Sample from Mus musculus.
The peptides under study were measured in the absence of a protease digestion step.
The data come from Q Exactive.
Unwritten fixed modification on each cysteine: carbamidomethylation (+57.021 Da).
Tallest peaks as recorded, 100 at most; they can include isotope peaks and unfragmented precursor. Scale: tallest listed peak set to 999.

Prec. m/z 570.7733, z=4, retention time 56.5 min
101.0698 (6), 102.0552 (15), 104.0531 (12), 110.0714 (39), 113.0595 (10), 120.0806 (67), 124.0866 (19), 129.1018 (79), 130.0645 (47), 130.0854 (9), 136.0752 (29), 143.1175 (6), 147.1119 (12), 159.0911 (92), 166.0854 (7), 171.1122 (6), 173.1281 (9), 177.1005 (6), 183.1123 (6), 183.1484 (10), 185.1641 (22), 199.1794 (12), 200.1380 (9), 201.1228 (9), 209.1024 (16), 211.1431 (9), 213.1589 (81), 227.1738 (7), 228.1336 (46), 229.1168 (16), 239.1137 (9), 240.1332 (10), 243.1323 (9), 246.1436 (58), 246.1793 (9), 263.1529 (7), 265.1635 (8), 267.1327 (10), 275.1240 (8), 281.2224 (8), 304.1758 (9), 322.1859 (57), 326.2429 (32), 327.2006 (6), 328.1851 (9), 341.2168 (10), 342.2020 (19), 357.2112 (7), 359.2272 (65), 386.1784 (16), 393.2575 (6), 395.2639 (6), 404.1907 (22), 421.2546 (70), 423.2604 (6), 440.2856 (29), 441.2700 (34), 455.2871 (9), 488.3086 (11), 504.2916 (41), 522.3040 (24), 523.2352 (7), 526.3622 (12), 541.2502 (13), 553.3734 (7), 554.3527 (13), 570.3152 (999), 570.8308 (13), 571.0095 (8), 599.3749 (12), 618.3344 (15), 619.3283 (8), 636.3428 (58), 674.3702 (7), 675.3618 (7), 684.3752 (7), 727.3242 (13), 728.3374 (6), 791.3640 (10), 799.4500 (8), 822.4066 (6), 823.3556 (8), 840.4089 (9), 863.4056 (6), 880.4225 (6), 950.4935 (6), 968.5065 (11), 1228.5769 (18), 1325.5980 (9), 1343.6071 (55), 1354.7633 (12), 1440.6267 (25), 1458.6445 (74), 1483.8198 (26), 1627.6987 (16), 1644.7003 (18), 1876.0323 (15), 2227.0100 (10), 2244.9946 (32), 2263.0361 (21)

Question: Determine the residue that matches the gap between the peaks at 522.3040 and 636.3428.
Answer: The gap equals 114.0388 and corresponds to asparagine (N), which has a residue mass of 114.0429.

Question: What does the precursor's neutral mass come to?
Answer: Result 2279.064 Da; calc: (m/z − 1.00728) × 4.

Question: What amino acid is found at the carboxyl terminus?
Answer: F, that is, phenylalanine.

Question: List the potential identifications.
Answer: HGIITNWDDMEKIWHHTF, very high, 99%

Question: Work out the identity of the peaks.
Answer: 102.0552 imm E; 104.0531 imm M; 110.0714 imm H; 120.0806 imm F; 159.0911 imm W; 166.0854 y1; 267.1327 y2; 386.1784 y3-H2O; 393.2575 a4; 404.1907 y3; 421.2546 b4; 504.2916 b5-H2O; 522.3040 b5; 523.2352 y4-H2O; 541.2502 y4; 618.3344 b6-H2O; 636.3428 b6; 727.3242 y5; 822.4066 y6-H2O; 840.4089 y6; 950.4935 y7-H2O; 968.5065 y7; 1228.5769 y9; 1325.5980 y10-H2O; 1343.6071 y10; 1440.6267 y11-H2O; 1458.6445 y11; 1627.6987 y12-NH3; 1644.7003 y12

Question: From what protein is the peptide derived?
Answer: Actin, alpha skeletal muscle (Acta1, P68134), residues 75 to 92; it is shared, with other genes numbering 1.

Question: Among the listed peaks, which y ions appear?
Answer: y1, y2, y3, y4, y5, y6, y7, y9, y10, y11 and y12.

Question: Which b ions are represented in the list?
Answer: b4, b5 and b6.

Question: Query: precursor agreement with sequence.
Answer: Referenced to the computed m/z of 570.7718, the error is +2.6 ppm.